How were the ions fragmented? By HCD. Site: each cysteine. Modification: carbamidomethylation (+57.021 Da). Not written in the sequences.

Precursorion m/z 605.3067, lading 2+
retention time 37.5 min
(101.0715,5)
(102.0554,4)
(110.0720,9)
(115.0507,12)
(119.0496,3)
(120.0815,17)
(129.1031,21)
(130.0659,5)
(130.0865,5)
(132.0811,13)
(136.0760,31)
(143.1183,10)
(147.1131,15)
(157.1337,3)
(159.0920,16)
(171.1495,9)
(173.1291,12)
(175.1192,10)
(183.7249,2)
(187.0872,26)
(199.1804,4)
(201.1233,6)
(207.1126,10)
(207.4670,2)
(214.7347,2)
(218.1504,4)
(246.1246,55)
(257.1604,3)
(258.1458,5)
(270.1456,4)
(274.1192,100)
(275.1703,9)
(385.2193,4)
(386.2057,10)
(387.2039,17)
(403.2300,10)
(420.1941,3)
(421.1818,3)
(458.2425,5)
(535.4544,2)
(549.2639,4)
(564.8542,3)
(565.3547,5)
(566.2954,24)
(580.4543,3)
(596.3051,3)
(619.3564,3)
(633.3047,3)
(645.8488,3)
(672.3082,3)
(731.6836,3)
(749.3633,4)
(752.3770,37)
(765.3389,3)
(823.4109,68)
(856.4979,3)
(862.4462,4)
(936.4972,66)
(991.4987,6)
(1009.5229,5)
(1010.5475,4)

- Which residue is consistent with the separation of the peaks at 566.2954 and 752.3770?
  The gap amounts to 186.0816; the matching residue is tryptophan (W) at residue mass 186.0793.

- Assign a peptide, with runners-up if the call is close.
  SWLAWYQQK, probability 99%

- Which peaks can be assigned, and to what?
  274.1192 b2; 823.4109 y6; 936.4972 y7; 246.1246 a2; 752.3770 y5; 136.0760 immonium Y; 566.2954 y4; 129.1031 y1-H2O; 387.2039 b3; 159.0920 immonium W; 147.1131 y1; 386.2057 y3-NH3; 403.2300 y3; 275.1703 y2; 258.1458 y2-NH3; 101.0715 immonium Q; 458.2425 b4; 130.0865 y1-NH3; 385.2193 y3-H2O; 549.2639 y4-NH3; 257.1604 y2-H2O; 596.3051 prec-H2O²⁺

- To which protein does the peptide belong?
  Immunoglobulin kappa variable 1D-12 (IGKV1D-12, P01611), residues 53 to 61; it is shared, with other genes numbering 3.

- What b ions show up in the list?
  b2, b3 and b4.

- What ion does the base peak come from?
  Ion: b2. m/z: 274.1192. Corresponds to the first 2 residues (SW), charge 1+.

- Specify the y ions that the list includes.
  y1, y2, y3, y4, y5, y6 and y7.